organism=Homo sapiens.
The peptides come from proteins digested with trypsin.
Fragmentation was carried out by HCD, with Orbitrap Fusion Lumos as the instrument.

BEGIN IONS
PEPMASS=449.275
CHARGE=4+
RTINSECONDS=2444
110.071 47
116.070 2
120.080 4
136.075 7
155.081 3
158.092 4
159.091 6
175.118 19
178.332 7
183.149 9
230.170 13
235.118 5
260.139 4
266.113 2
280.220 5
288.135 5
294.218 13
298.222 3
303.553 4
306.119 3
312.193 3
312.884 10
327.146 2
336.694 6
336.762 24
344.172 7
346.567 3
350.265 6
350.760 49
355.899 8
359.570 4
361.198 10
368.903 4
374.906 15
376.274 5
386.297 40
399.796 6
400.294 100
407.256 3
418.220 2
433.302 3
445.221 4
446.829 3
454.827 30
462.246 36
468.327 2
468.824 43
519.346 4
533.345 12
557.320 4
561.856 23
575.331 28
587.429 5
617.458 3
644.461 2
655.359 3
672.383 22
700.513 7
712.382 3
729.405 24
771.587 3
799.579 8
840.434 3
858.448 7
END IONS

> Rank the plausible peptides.
(+229.16)-K(+229.16)LVHEGPLTWR (prob. 99%)

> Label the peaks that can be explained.
400.294 → b3 2+
350.760 → b2 2+
110.071 → imm(H)
468.824 → b4 2+
462.246 → y3
575.331 → y4
729.405 → y6
561.856 → b6 2+
672.383 → y5
175.118 → y1
374.906 → b6 3+
294.218 → b1 2+
230.170 → intact tag
533.345 → b5 2+
312.884 → b4 3+
361.198 → y2
799.579 → b3
355.899 → b5 3+
344.172 → y2-NH3
700.513 → b2
858.448 → y7
159.091 → imm(W)
336.694 → y5 2+
587.429 → b1
288.135 → internal-TW
158.092 → y1-NH3
557.320 → y4-H2O
260.139 → internal-TW-CO
445.221 → y3-NH3
840.434 → y7-H2O
771.587 → a3
155.081 → internal-GP
407.256 → b7 3+
712.382 → y6-NH3
312.193 → internal-PLT
655.359 → y5-NH3

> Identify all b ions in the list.
b1, b2, b3, b4, b5, b6 and b7.

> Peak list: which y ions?
y1, y2, y3, y4, y5, y6 and y7.

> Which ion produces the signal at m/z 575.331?
At m/z 575.331 the ion is y4, which denotes the last 4 residues (LTWR), charge 1+.